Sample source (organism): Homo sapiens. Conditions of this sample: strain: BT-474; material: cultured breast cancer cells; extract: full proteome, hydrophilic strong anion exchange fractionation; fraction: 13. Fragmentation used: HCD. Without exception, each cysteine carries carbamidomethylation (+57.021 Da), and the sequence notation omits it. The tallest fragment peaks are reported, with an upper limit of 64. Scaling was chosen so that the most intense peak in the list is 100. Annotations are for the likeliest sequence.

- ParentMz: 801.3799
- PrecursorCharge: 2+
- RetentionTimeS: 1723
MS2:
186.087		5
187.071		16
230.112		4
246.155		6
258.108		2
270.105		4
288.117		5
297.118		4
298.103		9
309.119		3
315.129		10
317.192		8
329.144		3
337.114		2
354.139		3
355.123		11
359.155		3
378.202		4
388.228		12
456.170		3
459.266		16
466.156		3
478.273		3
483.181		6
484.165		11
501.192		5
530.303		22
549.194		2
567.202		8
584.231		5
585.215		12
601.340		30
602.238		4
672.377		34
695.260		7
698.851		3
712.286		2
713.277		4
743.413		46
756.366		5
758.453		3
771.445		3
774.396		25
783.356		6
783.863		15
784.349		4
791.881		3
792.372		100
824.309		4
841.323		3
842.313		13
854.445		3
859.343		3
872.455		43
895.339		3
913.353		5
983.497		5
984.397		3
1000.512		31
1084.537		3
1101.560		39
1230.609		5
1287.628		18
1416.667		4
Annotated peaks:
y2 246.155
y3 317.192
y4 388.228
y5 459.266
y6 530.303
y7 601.340
y8 672.377
y9 743.413
y10 872.455
y11 1000.512
y12 1101.560
y13 1230.609
y14 1287.628
y15 1416.667
b2 186.087
b3 315.129
b5 501.192
b6 602.238
b8 859.343
y10-H2O 854.445
y12-NH3 1084.537
b3-H2O 297.118
b3-NH3 298.103
b4-H2O 354.139
b4-NH3 355.123
b5-H2O 483.181
b5-NH3 484.165
b6-H2O 584.231
b6-NH3 585.215
b7-H2O 712.286
b7-NH3 713.277
b8-H2O 841.323
b8-NH3 842.313
b9-NH3 913.353
prec-H2O^2 792.372
int. GE 187.071
int. TQ 230.112
int. QE 258.108
int. GET-H2O 270.105
int. GET 288.117
int. QEA 329.144
int. ETQ 359.155
Candidates, best first: {"QGEGETQEAAAAAAAAR": "99%"}
PTMs: none | Monoisotopic mass: 1600.7441 Da | Precursor error: +0.7 ppm | Intensity explained: 83% | Neutral mass: 1600.745 Da